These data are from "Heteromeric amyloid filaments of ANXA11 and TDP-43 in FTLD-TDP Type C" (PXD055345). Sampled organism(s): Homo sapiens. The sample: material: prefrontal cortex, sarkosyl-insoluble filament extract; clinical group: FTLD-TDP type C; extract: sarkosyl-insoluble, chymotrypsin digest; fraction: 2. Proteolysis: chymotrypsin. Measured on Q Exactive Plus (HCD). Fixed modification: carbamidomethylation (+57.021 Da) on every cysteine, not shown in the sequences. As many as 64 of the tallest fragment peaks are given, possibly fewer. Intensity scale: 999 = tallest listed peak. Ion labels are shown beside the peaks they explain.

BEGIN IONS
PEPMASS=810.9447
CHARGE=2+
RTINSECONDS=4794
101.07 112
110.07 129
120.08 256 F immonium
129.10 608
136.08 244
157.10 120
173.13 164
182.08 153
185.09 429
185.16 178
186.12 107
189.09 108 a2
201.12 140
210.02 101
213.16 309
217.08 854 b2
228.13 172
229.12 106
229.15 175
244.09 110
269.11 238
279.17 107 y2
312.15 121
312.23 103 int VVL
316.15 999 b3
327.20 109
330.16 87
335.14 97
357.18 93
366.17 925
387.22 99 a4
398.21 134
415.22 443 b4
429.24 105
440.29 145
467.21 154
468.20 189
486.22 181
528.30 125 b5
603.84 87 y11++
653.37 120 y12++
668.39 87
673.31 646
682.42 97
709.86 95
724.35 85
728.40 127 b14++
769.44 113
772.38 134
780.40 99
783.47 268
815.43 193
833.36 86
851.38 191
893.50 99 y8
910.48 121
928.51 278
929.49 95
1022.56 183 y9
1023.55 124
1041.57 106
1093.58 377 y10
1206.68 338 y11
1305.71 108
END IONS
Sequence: SEVVLAEEKATGKLF
P(correct): 99%
Modified residues: none
Elemental formula: C73H121N17O24
Error: -1.4 ppm
Bonds covered: 8 of 14
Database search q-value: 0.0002
Precursor neutral mass: 1619.875 Da